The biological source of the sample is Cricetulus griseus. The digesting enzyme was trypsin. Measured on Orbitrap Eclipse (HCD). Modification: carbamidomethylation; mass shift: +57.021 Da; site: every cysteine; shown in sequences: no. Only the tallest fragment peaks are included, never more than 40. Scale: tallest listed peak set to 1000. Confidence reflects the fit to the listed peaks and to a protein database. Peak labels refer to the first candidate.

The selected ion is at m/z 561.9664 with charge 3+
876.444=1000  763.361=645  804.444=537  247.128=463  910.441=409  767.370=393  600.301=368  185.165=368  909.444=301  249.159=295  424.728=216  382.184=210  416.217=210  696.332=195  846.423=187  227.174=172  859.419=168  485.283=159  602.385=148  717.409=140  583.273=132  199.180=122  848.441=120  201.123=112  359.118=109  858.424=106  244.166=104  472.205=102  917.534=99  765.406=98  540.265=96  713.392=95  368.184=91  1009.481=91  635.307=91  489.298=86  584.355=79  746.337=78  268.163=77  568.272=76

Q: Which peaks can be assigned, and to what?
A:
489.30: y4
568.27: b5
602.39: y5
696.33: b6
717.41: y6
767.37: b7
804.44: y7
917.53: y8

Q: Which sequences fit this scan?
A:
1. LTHSEQALSDLQLTK [very strong]

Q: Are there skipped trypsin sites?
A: Zero missed sites.

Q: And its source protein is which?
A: Thyroid hormone receptor interactor 11 (Trip11, A0A8C2LRS5), residues 562 to 576 (not unique: other genes encoding it, 1).